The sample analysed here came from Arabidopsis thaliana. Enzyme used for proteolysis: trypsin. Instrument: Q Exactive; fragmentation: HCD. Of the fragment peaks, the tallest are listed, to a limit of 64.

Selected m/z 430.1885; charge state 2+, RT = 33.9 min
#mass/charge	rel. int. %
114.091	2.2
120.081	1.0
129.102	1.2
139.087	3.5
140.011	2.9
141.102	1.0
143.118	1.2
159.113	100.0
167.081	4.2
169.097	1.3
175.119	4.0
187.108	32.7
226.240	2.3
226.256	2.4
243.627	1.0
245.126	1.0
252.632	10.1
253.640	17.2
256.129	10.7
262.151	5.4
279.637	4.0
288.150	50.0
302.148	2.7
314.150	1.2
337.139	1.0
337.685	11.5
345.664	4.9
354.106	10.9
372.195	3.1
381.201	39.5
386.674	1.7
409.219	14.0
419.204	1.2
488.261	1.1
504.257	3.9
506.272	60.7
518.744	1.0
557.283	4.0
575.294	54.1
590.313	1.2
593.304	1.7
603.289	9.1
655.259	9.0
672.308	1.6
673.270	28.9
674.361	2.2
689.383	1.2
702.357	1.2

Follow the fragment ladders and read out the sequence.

The precursor appears at m/z 430.1885 with charge 2+; its neutral mass is 858.362 Da.

With water plus a proton (19.018) as the starting point, the y ladder from the C-terminus reads:
y1 175.119: +156.101 = R
y2 262.151: +87.032 = S
y3 409.219: +147.068 = F
y4 506.272: +97.053 = P
y5 673.270: +166.998 = S(+79.97)
Gap from the last y ion to MH+: 186.10 = a gap that may be S + V (this step gives no order)

For the b series, read from the N-terminus and start from a proton (1.007):
b2 187.108: +186.101 = a gap that may be S + V (this step gives no order)
b3 354.106: +166.998 = S(+79.97)

What the steps support is [gap 186.101]S[Phospho]PFSR; they leave the rest open.

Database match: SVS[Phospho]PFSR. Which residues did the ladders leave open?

SV weighs 186.100, for the gap of 186.101.
Calculated mass 858.364 Da; observed 858.362 Da.

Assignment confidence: confident, 99%
Labelled peaks:
ion	m/z
imm(F)	120.081
a2	159.113
b2-H2O	169.097
y1	175.119
b2	187.108
y2-NH3	245.126
y4^2	253.640
b3-H3PO4	256.129
y2	262.151
y5-H3PO4^2	288.150
y5^2	337.139
y6-H3PO4^2	337.685
b3	354.106
precursor-H3PO4^2	381.201
y6^2	386.674
y3	409.219
y4-H2O	488.261
y4	506.272
y5-H3PO4	575.294
y5-H2O	655.259
y5	673.270
y6-H3PO4	674.361